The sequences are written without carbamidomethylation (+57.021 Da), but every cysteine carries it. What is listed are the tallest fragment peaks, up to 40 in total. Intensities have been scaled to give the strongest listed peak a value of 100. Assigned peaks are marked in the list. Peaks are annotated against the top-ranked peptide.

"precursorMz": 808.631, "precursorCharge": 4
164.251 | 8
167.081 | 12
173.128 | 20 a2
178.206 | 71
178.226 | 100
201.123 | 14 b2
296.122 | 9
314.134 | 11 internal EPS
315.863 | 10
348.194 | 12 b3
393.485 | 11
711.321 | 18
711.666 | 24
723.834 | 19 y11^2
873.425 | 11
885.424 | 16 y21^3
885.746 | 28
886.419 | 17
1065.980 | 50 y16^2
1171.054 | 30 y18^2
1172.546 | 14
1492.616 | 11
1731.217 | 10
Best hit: SLFTEPSEPLPEESK[GG]PVEMPFHHCHR 60% or something unlisted 40%

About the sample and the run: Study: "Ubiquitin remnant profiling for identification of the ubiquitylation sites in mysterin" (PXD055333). Sample source (organism): Homo sapiens. Sample details: strain: HEK293T; material: cells; extract: K-ε-GG ubiquitin remnant peptide enrichment. Digestion was done with trypsin. Setup: Orbitrap Fusion Lumos, HCD.